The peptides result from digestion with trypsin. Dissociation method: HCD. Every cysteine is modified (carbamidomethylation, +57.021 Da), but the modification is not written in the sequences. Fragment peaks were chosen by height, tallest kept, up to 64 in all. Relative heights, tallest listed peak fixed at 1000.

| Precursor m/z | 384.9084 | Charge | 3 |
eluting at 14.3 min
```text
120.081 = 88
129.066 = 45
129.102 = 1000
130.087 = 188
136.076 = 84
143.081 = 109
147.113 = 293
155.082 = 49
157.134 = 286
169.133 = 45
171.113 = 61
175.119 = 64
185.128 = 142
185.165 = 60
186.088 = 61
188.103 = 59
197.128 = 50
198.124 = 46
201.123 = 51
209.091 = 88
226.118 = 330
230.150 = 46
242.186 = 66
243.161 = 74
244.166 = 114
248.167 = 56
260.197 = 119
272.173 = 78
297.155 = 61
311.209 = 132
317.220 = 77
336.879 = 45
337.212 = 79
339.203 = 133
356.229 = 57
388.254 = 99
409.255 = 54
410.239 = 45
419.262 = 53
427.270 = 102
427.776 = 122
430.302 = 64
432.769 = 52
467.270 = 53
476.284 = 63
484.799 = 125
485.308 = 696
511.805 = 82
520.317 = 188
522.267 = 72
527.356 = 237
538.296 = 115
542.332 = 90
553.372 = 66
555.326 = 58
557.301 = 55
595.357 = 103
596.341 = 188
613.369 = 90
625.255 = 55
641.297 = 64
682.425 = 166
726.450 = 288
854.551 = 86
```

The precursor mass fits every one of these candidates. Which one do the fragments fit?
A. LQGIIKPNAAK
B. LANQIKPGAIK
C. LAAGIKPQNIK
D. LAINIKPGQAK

(B)

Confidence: very high
Peak labels:
ion	m/z
y1-H2O	129.102
y1-NH3	130.087
y1	147.113
a2	157.134
b2	185.128
internal PGA	226.118
y2-H2O	242.186
y5²⁺	243.161
y2	260.197
internal PGAI	339.203
y4	388.254
y8-NH3²⁺	419.262
y8²⁺	427.776
y9-NH3²⁺	476.284
y9²⁺	484.799
y5	485.308
y10-NH3²⁺	511.805
y10²⁺	520.317
y8	854.551